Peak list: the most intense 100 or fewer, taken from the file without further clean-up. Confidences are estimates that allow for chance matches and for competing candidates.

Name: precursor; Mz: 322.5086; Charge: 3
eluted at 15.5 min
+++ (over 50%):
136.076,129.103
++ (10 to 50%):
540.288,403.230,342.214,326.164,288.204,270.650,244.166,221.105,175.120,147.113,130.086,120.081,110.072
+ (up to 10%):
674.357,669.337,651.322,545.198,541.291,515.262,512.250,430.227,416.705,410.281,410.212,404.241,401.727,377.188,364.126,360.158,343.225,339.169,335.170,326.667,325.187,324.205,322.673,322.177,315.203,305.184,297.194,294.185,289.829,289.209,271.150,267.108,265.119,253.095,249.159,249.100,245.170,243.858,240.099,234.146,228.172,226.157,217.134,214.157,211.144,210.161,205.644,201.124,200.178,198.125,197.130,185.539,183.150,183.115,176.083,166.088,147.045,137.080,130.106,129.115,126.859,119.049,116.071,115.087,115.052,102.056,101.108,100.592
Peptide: YKPFN(+0.98)APK
Certainty: almost certain, 99%
Alternative assignments: -
Formula: C47H68N10O12
Calculated mass: 964.5018 Da
Bonds covered: 6 of 7
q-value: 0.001
Organism: Saccharomyces cerevisiae
Precursor neutral mass: 964.504 Da
Residues whose order the peaks leave open: P3-F4
Peak annotations:
| m/z | ion |
|---|---|
| 136.08 | immonium Y |
| 129.10 | y1-H2O |
| 244.17 | y2 |
| 326.16 | b5++ |
| 147.11 | y1 |
| 120.08 | immonium F |
| 130.09 | y1-NH3 |
| 137.08 | immonium Y 13C |
| 326.67 | b5++ 13C |
| 101.11 | immonium K |
| 297.19 | y3-H2O |
| 674.36 | y6 |
| 226.16 | y2-H2O |
| 360.16 | internal-PFN(+0.98) |
| 401.73 | y7++ |
| 315.20 | y3 |
| 430.23 | y4 |
| 410.21 | b7++ |
| 130.11 | y1-H2O 13C |
| 651.32 | b5 |
| 245.17 | y2 13C |

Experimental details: The sample under study is from Saccharomyces cerevisiae. Sample details: material: mitochondria; genotype: fmp40 deletion; method: Orbitrap Exploris 480, DDA positive mode. Proteolytic enzyme: trypsin. Tandem mass spectra were obtained by HCD.